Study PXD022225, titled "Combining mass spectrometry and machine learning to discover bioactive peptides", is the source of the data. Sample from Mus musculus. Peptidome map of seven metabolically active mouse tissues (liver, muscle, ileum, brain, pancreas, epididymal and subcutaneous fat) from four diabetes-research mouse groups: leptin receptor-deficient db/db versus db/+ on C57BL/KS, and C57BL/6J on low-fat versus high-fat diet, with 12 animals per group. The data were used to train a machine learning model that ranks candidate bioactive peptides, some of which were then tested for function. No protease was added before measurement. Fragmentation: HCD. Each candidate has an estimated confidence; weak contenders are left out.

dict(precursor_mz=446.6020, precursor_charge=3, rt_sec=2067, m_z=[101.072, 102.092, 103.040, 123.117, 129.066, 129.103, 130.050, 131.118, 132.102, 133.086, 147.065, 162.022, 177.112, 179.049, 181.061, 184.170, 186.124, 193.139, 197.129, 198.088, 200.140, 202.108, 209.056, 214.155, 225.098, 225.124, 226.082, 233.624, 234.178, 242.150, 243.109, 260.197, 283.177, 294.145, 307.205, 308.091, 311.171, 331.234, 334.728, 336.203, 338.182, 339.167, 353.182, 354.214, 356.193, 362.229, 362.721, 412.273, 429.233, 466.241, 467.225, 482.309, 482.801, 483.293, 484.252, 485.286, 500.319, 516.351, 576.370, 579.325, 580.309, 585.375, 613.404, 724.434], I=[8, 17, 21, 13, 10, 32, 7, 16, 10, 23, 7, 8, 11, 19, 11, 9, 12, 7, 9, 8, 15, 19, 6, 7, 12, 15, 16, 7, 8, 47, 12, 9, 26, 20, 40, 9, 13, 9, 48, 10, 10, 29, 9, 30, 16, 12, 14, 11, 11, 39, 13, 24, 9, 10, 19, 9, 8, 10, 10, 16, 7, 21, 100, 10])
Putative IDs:
  QNLQLQPGKAKL (confidence 99%)
Formula: C59H104N18O17 | Error: +1.1 ppm | Share of listed intensity explained: 47% | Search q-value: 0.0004 | From protein: Sterol carrier protein 2 (Scp2, P32020) | Residues: 536-547 | Neutral mass: 1336.784 Da | Order not shown by the fragments: Q1-N2, L5-Q6, G8-K9
Fragment ions:
| m/z | ion |
|---|---|
| 132.102 | y1 |
| 260.197 | y2 |
| 331.234 | y3 |
| 516.351 | y5 |
| 613.404 | y6 |
| 307.205 | y6++ |
| 243.109 | b2 |
| 356.193 | b3 |
| 484.252 | b4 |
| 724.434 | y7-NH3 |
| 362.721 | y7-NH3++ |
| 483.293 | y9-NH3++ |
| 225.098 | b2-H2O |
| 226.082 | b2-NH3 |
| 338.182 | b3-H2O |
| 339.167 | b3-NH3 |
| 466.241 | b4-H2O |
| 467.225 | b4-NH3 |
| 579.325 | b5-H2O |
| 580.309 | b5-NH3 |
| 101.072 | a1 |
| 283.177 | PGK internal |
| 354.214 | PGKA internal |
| 482.309 | PGKAK internal |